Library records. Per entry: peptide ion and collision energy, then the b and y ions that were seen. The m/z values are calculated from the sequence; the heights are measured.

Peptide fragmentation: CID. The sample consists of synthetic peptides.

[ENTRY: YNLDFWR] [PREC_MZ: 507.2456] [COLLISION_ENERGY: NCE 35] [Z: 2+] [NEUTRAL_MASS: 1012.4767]
m/z (Th)|rel. int.|label
175.119|7|y1
278.114|66|b2
361.198|17|y2
368.692|2|y5++
391.198|17|b3
425.714|1|y6++
623.294|61|y4
653.293|4|b5
736.378|100|y5
839.372|2|b6
850.421|9|y6

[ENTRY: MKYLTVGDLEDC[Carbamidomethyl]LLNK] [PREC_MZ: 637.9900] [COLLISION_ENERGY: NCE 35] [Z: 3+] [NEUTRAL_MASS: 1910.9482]
m/z (Th)|rel. int.|label
244.166|5|y4++
260.143|8|b2
261.156|31|y2
324.181|3|y5++
368.707|2|b6++
374.240|26|y3
381.694|8|y6++
397.217|3|b7++
423.206|4|b3
446.216|8|y7++
454.731|10|b8++
487.324|17|y4
502.758|29|y8++
511.273|12|b9++
536.290|28|b4
560.271|9|y9++
575.794|28|b10++
588.782|22|y10++
647.354|21|y5
688.840|39|y12++
713.323|8|b12++
736.406|34|b6
745.382|15|y13++
762.381|100|y6
769.865|24|b13++
793.428|7|b7
826.914|37|y14++
883.429|39|b15++
890.961|5|y15++
891.424|86|y7
908.455|23|b8
1004.508|14|y8
1021.539|13|b9
1119.535|3|y9
1150.581|5|b10
1176.557|10|y10
1265.608|1|b11
1376.673|1|y12

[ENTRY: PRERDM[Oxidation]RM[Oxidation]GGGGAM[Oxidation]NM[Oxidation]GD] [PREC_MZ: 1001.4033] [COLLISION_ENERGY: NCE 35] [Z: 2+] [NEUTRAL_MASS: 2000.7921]
m/z (Th)|rel. int.|label
539.305|7|b4
654.332|29|b5
906.374|7|b16++
934.885|100|b17++
952.877|36|y17++
1348.475|29|y13

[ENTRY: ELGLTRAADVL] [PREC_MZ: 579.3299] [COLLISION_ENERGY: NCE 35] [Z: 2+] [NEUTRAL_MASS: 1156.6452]
m/z (Th)|rel. int.|label
231.170|10|y2
243.134|6|b2
300.155|1|b3
346.197|4|y3
373.214|1|y7++
406.735|4|b8++
413.239|6|b4
417.234|2|y4
429.756|4|y8++
458.267|2|y9++
464.248|23|b9++
488.271|5|y5
514.287|100|b5
514.809|9|y10++
644.373|5|y6
670.388|1|b6
741.425|5|b7
745.420|12|y7
812.462|11|b8
858.504|2|y8
915.526|13|y9
927.489|11|b9
1026.558|6|b10

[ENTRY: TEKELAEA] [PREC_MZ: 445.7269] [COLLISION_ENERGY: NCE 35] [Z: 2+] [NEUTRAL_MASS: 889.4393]
m/z (Th)|rel. int.|label
219.098|7|y2
231.098|17|b2
290.135|7|y3
301.163|1|b5++
336.682|4|b6++
359.193|3|b3
395.203|1|y7++
401.203|100|b7++
403.219|3|y4
488.235|1|b4
532.261|2|y5
601.319|13|b5
660.356|31|y6
672.356|24|b6
801.399|14|b7

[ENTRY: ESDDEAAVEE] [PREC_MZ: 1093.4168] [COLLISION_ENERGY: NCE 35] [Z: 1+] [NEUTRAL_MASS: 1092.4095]
m/z (Th)|rel. int.|label
447.136|3|b4
518.246|7|y5
576.178|2|b5
647.216|8|b6
718.253|28|b7
817.321|100|b8
946.364|66|b9

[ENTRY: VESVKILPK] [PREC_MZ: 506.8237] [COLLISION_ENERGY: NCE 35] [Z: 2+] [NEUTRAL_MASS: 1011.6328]
m/z (Th)|rel. int.|label
147.113|2|y1
229.118|32|b2
244.166|28|y2
299.718|2|y5++
316.150|7|b3
357.250|11|y3
392.768|95|y7++
415.219|3|b4
457.289|45|y8++
470.334|11|y4
543.314|2|b5
598.429|23|y5
656.398|11|b6
697.497|13|y6
769.482|44|b7
784.529|100|y7
866.535|7|b8
913.572|7|y8

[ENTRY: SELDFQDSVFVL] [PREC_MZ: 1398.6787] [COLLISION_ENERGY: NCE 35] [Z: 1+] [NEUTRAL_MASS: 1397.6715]
m/z (Th)|rel. int.|label
445.193|2|b4
592.261|4|b5
720.320|5|b6
807.425|2|y7
835.347|12|b7
922.379|6|b8
954.493|2|y8
1021.447|43|b9
1168.516|43|b10
1182.604|1|y10
1267.584|100|b11

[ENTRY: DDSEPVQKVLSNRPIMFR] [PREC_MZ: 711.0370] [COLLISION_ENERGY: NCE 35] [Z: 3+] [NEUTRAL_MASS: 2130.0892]
m/z (Th)|rel. int.|label
318.093|1|b3
510.774|3|y8++
567.316|4|y9++
599.801|9|b11++
616.850|8|y10++
663.365|3|y5
680.898|11|y11++
744.927|17|y12++
794.461|6|y13++
842.988|100|y14++
899.411|2|b8
907.509|7|y15++
951.025|10|y16++

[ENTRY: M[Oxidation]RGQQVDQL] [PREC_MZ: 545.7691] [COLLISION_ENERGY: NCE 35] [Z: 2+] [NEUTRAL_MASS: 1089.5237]
m/z (Th)|rel. int.|label
245.116|2|b4++
260.160|9|y2
304.144|4|b2
358.679|15|b6++
361.165|1|b3
375.187|22|y3
416.193|23|b7++
472.251|11|y8++
474.256|10|y4
480.222|100|b8++
489.224|18|b4
602.314|7|y5
617.282|19|b5
716.351|64|b6
730.373|2|y6
787.394|4|y7
831.378|35|b7
959.436|3|b8